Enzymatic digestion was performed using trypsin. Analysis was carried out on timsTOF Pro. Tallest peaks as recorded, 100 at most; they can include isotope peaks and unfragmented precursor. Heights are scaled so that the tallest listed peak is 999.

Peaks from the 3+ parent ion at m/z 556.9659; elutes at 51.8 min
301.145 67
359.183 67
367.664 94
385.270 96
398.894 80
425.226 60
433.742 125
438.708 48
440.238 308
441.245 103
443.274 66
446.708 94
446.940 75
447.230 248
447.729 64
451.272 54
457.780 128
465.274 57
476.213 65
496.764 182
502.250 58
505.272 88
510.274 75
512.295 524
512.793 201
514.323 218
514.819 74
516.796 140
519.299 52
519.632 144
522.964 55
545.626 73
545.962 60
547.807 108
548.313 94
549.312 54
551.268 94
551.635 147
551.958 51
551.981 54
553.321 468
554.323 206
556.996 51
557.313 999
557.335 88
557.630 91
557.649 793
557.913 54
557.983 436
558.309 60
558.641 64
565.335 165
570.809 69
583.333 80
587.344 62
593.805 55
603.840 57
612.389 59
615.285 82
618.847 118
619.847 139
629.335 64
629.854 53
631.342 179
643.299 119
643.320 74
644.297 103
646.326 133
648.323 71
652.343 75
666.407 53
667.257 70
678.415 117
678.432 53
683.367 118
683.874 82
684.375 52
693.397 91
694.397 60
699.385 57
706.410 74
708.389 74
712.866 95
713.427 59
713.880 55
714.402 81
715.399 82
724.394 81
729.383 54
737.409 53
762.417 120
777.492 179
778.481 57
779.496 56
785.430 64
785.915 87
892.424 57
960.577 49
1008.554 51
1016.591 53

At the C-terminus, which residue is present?
Residue: arginine (R).

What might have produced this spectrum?
* VGFEAAAPM(+15.99)LIIGAHR: confident

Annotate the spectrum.
440.238 (y4), 441.245 (y4 iso1), 512.295 (y9++), 512.793 (y9++ iso1), 547.807 (y10++), 548.313 (y10++ iso1), 553.321 (y5), 554.323 (y5 iso1), 583.333 (y11++), 618.847 (y12++), 646.326 (b7), 666.407 (y6), 683.367 (y13++), 683.874 (y13++ iso1), 684.375 (y13++ iso2), 779.496 (y7), 785.430 (y15++)

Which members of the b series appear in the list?
b7.